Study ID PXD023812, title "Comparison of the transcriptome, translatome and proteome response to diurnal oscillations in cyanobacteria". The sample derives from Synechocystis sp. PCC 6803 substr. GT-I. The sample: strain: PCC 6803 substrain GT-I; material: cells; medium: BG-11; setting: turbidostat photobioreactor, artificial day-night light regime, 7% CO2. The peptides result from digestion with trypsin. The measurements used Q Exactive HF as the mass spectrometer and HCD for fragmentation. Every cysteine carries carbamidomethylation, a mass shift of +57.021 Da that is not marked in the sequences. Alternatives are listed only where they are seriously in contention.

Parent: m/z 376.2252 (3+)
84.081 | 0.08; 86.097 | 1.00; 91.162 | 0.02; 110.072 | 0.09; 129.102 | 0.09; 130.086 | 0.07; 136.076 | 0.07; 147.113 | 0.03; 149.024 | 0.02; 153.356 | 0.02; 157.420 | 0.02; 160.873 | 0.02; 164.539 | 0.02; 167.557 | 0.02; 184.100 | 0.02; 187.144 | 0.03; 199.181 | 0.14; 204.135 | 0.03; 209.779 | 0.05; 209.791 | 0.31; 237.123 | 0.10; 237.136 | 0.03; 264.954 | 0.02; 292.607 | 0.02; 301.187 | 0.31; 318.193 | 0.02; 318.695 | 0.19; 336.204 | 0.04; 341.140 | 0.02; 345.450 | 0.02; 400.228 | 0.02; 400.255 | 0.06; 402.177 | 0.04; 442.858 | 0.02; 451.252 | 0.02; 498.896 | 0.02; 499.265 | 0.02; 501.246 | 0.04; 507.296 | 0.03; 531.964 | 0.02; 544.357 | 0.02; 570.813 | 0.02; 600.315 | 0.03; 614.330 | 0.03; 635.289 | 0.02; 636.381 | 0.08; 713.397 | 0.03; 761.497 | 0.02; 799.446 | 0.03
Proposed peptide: ILTYHVVPGK (99%)
Modifications: none | Theoretical neutral mass: 1125.6546 Da | Matched intensity: 72% | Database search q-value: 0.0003 | Source protein: Protein sll1483 (sll1483, P74615) | Location: 113-122 | Species: Synechocystis sp. | Precursor neutral mass: 1125.654 Da | Order not shown by the fragments: L2-T3, H5-V6
Peak annotations: y1 at 147.113, y2 at 204.135, y3 at 301.187, y4 at 400.255, y6 at 636.381, y6 2+ at 318.695, y7 at 799.446, y7 2+ at 400.228, y9 2+ at 507.296, y1-H2O at 129.102, y1-NH3 at 130.086, a2 at 199.181, HV internal at 237.136, HVV internal at 336.204, TYH internal at 402.177, YHVV internal at 499.265, TYHV internal at 501.246, imm K-NH3 at 84.081, imm L/I at 86.097, imm H at 110.072, imm Y at 136.076